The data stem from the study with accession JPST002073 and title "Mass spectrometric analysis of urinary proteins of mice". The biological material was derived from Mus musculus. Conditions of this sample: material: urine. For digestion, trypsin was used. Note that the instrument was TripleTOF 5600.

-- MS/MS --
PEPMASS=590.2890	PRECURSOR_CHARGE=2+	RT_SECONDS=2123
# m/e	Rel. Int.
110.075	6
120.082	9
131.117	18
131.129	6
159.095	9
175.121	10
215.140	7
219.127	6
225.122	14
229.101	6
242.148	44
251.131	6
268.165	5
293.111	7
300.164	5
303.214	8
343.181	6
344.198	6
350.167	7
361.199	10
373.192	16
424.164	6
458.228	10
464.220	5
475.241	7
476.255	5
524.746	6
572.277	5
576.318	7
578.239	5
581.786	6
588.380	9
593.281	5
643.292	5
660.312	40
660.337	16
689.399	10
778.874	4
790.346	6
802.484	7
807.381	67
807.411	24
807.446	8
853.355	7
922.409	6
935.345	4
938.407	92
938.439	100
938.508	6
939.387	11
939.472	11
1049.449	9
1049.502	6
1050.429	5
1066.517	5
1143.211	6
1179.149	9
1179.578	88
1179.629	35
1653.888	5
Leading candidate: LQMFANNWR (firm)
PTMs: none; Calculated monoisotopic mass: 1178.5655 Da; Precursor error: -1.7 ppm; Explained intensity: 49%; Cleavages seen: 6 of 8; Protein match: Pro-cathepsin H (Ctsh, P49935); Taxon: Mus musculus; Measured neutral mass: 1178.563 Da; Residues the ladder does not order: L1-Q2, A5-N6
Interpreted peaks:
120.082  immonium F
159.095  immonium W
175.121  y1
225.122  b2-NH3
242.148  b2
361.199  y2
373.192  b3
475.241  y3
581.786  parent-NH3^2
643.292  y5-NH3
660.312  y5
807.381  y6
938.439  y7
1049.449  y8-NH3
1179.578  parent